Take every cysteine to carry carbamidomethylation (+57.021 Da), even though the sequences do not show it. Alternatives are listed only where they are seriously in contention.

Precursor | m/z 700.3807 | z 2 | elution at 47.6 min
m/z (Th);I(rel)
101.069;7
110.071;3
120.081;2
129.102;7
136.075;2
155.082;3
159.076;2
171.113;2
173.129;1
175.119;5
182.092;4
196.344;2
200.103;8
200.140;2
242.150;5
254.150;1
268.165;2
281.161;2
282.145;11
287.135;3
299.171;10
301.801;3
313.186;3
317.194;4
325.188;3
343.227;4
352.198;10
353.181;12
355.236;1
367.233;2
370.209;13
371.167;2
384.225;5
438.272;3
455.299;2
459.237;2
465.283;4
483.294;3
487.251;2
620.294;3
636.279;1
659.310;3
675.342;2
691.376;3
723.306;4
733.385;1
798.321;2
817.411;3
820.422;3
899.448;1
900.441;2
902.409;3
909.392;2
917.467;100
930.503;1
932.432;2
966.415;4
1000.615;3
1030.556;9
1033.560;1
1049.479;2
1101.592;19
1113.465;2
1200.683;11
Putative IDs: {"QAVAIPSISSEAAR": "secure, 99%"}
Molecular formula: C59H102N18O21 | Theoretical neutral mass: 1398.7467 Da | Mass error: +0.1 ppm | Share of listed intensity explained: 70% | Cleavages seen: 9 of 13 | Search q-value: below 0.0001 | Protein match: Peptidase M20 dimerisation domain-containing protein (SMACR_06937, A0A8S8ZS56) | Location: 82-95 | Order not shown by the fragments: Q1-A2, S9-E11
Fragment ions: y1 at 175.119, y3 at 317.194, y6 at 620.294, y7 at 733.385, y8 at 820.422, y9 at 917.467, y9^2+ at 459.237, y10 at 1030.556, y11 at 1101.592, b2 at 200.103, b3 at 299.171, b4 at 370.209, b5 at 483.294, y9-H2O at 899.448, y9-NH3 at 900.441, b2-H2O at 182.092, b3-H2O at 281.161, b3-NH3 at 282.145, b4-H2O at 352.198, b4-NH3 at 353.181, b5-H2O at 465.283, a1 at 101.069, a5 at 455.299, precursor-H2O^2+ at 691.376, AV internal at 171.113, AVA internal at 242.150, AVAI internal at 355.236

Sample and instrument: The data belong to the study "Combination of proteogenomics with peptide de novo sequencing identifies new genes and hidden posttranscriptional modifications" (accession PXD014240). Biological source: Sordaria macrospora. Recorded for this sample: strain: R19027 (wild type); genotype: wild type; genome: PRJNA391581; material: mycelium; time: 7 days; medium: BMM liquid medium; method: trypsin digestion, pH 8. Proteolysis: trypsin.